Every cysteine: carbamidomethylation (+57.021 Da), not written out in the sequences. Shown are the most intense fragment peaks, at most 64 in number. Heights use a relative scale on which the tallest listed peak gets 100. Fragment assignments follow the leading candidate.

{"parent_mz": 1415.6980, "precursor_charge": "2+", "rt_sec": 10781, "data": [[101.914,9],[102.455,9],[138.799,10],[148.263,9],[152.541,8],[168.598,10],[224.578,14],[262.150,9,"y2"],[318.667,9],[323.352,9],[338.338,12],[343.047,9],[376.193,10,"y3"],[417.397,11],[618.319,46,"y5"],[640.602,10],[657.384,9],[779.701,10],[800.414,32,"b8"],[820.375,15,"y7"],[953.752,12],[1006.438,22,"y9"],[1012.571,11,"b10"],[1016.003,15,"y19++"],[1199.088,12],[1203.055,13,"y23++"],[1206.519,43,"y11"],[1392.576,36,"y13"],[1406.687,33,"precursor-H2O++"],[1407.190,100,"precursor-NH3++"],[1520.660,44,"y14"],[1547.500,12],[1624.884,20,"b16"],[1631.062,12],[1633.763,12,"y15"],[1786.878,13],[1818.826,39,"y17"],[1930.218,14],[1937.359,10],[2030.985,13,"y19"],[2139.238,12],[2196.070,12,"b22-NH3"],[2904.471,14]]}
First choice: ILAQATSDLVNAIKADAEGESDLENSR
Posterior probability: 90%
Formula: C117H196N34O47 | Monoisotopic mass: 2829.3992 Da | Precursor mass error: -6.3 ppm | Explained intensity: 67% | Source protein: Talin-1 (TLN1, Q9Y490) | Residues: 828-854 | Protein's organism: Homo sapiens | Neutral mass: 2829.381 Da | Order not shown by the fragments: I1-Q4, A5-D8, L9-V10, N11-A12, A15-D16, A17-E18, G19-E20, S21-D22, L23-E24, S26-R27

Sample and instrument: The material is from Homo sapiens. The sample: material: cells; strain: 143B.TK- and its rho0 derivative (mixed); method: SILAC labelling, Q Exactive; silac mix: rho0 cells versus parental 143B.TK- cells. The proteins underwent trypsin digestion. The spectra were recorded with HCD fragmentation.